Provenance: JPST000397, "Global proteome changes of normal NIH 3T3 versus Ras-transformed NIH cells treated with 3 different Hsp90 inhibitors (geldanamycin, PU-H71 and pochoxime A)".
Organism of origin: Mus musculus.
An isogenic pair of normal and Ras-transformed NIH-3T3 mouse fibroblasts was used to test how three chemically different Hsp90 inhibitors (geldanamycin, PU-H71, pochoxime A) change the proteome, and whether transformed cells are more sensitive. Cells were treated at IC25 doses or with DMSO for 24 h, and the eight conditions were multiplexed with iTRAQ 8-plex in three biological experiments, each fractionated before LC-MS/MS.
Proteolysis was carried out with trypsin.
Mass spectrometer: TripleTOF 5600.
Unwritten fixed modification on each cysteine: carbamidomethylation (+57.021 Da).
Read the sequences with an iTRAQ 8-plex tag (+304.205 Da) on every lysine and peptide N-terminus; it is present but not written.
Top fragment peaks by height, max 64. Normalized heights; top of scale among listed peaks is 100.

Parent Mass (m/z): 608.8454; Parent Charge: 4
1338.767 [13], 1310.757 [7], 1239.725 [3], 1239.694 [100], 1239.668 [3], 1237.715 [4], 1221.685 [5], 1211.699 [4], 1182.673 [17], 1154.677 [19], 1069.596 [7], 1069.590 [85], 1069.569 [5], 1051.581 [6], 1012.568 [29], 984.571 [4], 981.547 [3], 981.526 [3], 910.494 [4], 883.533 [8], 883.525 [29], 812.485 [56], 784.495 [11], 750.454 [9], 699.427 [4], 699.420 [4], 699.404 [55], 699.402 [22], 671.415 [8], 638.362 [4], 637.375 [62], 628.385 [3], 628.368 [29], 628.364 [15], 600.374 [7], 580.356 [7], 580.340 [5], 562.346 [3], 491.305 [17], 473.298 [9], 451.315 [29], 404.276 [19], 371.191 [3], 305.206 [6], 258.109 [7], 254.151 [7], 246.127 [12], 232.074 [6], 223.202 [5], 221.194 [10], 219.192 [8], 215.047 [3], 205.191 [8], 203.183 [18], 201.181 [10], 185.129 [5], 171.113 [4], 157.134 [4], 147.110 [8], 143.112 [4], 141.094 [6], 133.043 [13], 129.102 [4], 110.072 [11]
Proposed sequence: VSHALAEGLGVIACIGEK
Match confidence: near certain
Alternatives: none close
Formula: C93[13C]14H182N28[15N]2O31S; Precursor mass error: -7.9 ppm; Protein: Triosephosphate isomerase (Tpi1, P17751); Protein's organism: Mus musculus
Assigned peaks:
1338.767 [13] <b11>, 1310.757 [7] <a11>, 1239.725 [3] <?>, 1239.694 [100] <b10>, 1239.668 [3] <?>, 1237.715 [4] <?>, 1221.685 [5] <b10-H2O>, 1211.699 [4] <a10>, 1182.673 [17] <b9>, 1154.677 [19] <a9>, 1069.596 [7] <b8>, 1069.590 [85] <?>, 1069.569 [5] <?>, 1051.581 [6] <b8-H2O>, 1012.568 [29] <b7>, 984.571 [4] <a7>, 981.547 [3] <?>, 981.526 [3] <y6>, 910.494 [4] <y5>, 883.533 [8] <b6>, 883.525 [29] <?>, 812.485 [56] <b5>, 784.495 [11] <a5>, 750.454 [9] <y4>, 699.427 [4] <?>, 699.420 [4] <?>, 699.404 [55] <b4>, 699.402 [22] <?>, 671.415 [8] <?>, 638.362 [4] <?>, 637.375 [62] <y3>, 628.385 [3] <?>, 628.368 [29] <b3>, 628.364 [15] <?>, 600.374 [7] <a3>, 580.356 [7] <y2>, 580.340 [5] <?>, 562.346 [3] <y2-H2O>, 491.305 [17] <b2>, 473.298 [9] <b2-H2O>, 451.315 [29] <y1>, 404.276 [19] <b1>, 371.191 [3] <int(LAEG)>, 305.206 [6] <?>, 258.109 [7] <int(AEG)>, 254.151 [7] <?>, 246.127 [12] <?>, 232.074 [6] <int(AC)>, 223.202 [5] <?>, 221.194 [10] <?>, 219.192 [8] <?>, 215.047 [3] <?>, 205.191 [8] <?>, 203.183 [18] <?>, 201.181 [10] <?>, 185.129 [5] <int(AL)>, 171.113 [4] <int(GL)>, 157.134 [4] <int(AL-CO)>, 147.110 [8] <?>, 143.112 [4] <?>, 141.094 [6] <?>, 133.043 [13] <immonium C(cam)>, 129.102 [4] <?>, 110.072 [11] <immonium H>